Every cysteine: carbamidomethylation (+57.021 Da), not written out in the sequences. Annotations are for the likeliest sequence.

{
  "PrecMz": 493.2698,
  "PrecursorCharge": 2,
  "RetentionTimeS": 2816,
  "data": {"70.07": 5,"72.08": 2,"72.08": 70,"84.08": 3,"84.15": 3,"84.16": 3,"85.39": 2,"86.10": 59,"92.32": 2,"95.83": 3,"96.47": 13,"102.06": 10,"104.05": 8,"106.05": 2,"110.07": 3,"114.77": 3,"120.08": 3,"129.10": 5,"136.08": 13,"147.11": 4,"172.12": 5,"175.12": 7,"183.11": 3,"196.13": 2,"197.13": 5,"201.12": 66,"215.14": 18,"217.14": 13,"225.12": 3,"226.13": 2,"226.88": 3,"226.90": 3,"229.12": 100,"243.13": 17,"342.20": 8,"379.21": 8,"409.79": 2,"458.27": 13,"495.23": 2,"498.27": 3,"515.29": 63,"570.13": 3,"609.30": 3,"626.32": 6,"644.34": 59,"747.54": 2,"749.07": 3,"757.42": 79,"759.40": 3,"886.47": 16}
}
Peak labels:
70.07 imm P
72.08 imm V
86.10 imm L/I
102.06 imm E
175.12 y(1)+
201.12 a(2)+
215.14 int. EI-CO
225.12 int. EI-H2O
229.12 b(2)+
243.13 int. EI
342.20 b(3)+
379.21 y(7)++
458.27 y(4)+
498.27 y(5)-NH3+
515.29 y(5)+
626.32 y(6)-H2O+
644.34 y(6)+
757.42 y(7)+
886.47 y(8)+
Proposed sequence: VEIEGPSVR
Probability: 0.99
Modifications: none | Cleavages seen: 6 of 8 | Source protein: Basement membrane-specific heparan sulfate proteoglycan core protein (WBGene00099475, A0A8R1YA67) | Species: Pristionchus pacificus | Residues the ladder does not order: P6-V8

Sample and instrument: Species in the dataset: Caenorhabditis briggsae and Pristionchus pacificus. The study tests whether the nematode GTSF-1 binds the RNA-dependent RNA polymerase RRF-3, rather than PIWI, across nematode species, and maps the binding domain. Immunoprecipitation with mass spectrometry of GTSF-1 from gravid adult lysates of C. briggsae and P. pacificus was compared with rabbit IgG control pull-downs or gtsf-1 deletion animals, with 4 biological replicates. Digestion of the proteins employed trypsin. For these measurements the instrument was Q Exactive Plus and fragmentation was done by HCD.